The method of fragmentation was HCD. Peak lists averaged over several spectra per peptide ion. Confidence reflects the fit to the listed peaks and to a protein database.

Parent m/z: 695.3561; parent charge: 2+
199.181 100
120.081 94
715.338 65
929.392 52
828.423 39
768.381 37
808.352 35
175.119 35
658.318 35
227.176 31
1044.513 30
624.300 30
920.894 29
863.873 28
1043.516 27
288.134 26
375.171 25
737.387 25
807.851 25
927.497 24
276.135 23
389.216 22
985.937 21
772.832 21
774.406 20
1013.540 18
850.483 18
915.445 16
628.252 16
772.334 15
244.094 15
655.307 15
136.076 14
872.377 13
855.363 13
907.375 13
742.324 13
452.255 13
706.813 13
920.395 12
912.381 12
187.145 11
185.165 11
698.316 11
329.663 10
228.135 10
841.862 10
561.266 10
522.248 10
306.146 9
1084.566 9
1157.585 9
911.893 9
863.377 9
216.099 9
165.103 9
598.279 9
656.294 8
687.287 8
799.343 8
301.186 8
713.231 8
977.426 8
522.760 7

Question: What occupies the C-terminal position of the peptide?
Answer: Lysine, K.

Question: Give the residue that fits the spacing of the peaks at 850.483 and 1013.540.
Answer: The gap amounts to 163.057; the matching residue is tyrosine (Y) at residue mass 163.063.

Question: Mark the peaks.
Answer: {"120.08": "F immonium", "136.08": "Y immonium", "288.13": "b3-18", "306.15": "b3", "452.26": "y4", "522.25": "b5-18", "624.30": "y6", "737.39": "y7", "850.48": "y8", "1013.54": "y9", "1084.57": "y10"}

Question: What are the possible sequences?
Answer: GTFAYLIGDSFAK [99%]

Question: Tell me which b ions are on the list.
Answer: b3.

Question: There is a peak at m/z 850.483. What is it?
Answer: Identity of m/z 850.483: y8 - the last 8 residues (LIGDSFAK), charge 1+.

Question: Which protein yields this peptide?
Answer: Hexose-6-phosphate:phosphate antiporter (uhpT, P0AGC0), residues 392 to 404.

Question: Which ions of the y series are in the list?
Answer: y4, y6, y7, y8, y9 and y10.